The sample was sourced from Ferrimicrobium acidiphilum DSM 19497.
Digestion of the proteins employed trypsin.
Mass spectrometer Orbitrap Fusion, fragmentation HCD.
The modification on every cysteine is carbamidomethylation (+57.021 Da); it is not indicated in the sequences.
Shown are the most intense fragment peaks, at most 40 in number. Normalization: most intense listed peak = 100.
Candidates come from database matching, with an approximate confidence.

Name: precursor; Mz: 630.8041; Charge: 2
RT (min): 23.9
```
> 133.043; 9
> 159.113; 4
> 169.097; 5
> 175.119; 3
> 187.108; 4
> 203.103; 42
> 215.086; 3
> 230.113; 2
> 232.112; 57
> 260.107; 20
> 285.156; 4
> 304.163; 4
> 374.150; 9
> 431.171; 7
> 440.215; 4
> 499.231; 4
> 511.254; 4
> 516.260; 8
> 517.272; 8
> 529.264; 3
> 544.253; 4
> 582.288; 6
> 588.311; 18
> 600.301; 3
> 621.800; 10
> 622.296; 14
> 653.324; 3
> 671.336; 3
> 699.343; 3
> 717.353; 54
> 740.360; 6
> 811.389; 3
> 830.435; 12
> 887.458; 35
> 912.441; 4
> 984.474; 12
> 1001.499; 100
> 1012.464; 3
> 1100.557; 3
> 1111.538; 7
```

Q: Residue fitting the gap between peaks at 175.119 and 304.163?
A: The peaks are 129.044 apart, matching glutamate (E) with residue mass 129.043.

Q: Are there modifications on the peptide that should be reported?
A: Modifications to report: none.

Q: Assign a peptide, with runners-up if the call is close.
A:
* CVNGIEANVER (0.99)

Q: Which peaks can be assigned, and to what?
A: [(133.04, "a1"), (175.12, "y1"), (232.11, "a2"), (260.11, "b2"), (285.16, "int. NGI"), (304.16, "y2"), (374.15, "b3"), (431.17, "b4"), (516.26, "a5"), (517.27, "y4"), (544.25, "b5"), (588.31, "y5"), (621.80, "prec-18(2+)"), (622.30, "prec-17(2+)"), (699.34, "y6-18"), (717.35, "y6"), (830.44, "y7"), (887.46, "y8"), (984.47, "y9-17"), (1001.50, "y9")]